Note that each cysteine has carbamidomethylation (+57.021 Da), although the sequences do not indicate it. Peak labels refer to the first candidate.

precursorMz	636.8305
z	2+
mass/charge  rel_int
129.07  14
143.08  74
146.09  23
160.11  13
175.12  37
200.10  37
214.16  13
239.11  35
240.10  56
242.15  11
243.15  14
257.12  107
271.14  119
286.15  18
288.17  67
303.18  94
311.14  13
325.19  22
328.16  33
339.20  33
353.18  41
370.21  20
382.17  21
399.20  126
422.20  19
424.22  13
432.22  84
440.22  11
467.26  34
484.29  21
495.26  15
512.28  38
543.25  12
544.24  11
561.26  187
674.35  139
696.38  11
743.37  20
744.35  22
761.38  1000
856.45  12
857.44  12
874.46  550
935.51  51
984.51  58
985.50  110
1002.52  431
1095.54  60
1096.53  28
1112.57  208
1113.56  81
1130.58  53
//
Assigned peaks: y6 = 761.38 | y7 = 874.46 | y8 = 1002.52 | y9-H2O = 1112.57 | y4 = 561.26 | y5 = 674.35 | b4 = 399.20 | b3 = 271.14 | y8-NH3 = 985.50 | internal-QQ = 257.12 | y2 = 303.18 | y3 = 432.22 | y9-NH3 = 1113.56 | b2 = 143.08 | y8-H2O = 984.51 | y9 = 1130.58 | b5 = 512.28 | y1 = 175.12 | internal-AQ = 200.10 | internal-AQQ = 328.16 | y6-NH3 = 744.35 | b4-NH3 = 382.17 | a5 = 484.29 | y6-H2O = 743.37 | internal-QQI = 370.21 | y2-NH3 = 286.15 | b5-NH3 = 495.26 | a3 = 243.15 | internal-QI-CO = 214.16 | y7-NH3 = 857.44 | y7-H2O = 856.45 | y4-H2O = 543.25 | y4-NH3 = 544.24 | internal-QI = 242.15
Rank 1: AAQQISIEEQR (confidence 99%)
Elemental formula: C52H89N17O20 | Calculated monoisotopic mass: 1271.6470 Da | Precursor mass error: -0.4 ppm | Matched intensity: 87% | Cleavages seen: 9 of 10

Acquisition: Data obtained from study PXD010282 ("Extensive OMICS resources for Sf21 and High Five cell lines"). The study's record names Spodoptera frugiperda and Trichoplusia ni. Experimental condition: strain: High Five; material: cells; extract: tryptic peptides, high pH reversed-phase prefractionated; method: MaxQuant Andromeda peak list, HCD FTMS. Proteolytic enzyme: trypsin. The peak lists were processed by MaxQuant, which moves fragments of known charge to their 1+ m/z.